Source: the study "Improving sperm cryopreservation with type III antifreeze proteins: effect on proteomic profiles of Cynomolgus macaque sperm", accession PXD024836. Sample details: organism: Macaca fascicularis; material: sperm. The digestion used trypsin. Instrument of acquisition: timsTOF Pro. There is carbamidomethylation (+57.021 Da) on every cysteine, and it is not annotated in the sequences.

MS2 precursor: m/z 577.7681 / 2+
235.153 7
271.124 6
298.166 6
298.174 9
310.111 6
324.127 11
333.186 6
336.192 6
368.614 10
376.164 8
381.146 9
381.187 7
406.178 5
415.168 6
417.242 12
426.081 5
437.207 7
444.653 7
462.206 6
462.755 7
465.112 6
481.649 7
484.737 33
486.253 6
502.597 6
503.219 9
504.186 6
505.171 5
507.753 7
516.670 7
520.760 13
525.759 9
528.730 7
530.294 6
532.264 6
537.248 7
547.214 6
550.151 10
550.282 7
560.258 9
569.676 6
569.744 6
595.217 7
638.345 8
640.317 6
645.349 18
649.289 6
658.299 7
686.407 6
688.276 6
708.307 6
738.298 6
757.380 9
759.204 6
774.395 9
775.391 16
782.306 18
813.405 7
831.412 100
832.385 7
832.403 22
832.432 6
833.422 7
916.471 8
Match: DAHGELDLER (0.99)
Formula: C47H75N15O19; Monoisotopic mass: 1153.5364 Da; Precursor error: -12.7 ppm; Matched intensity: 35%; Bonds covered: 6 of 9; Measured neutral mass: 1153.522 Da; Order not shown by the fragments: D1-A2, L8-R10
Fragment ions:
y3	417.242
y4	532.264
y5	645.349
y6	774.395
y7	831.412
y8++	484.737
b3	324.127
b4	381.146
b7	738.298
y7-H2O	813.405
HGEL internal	437.207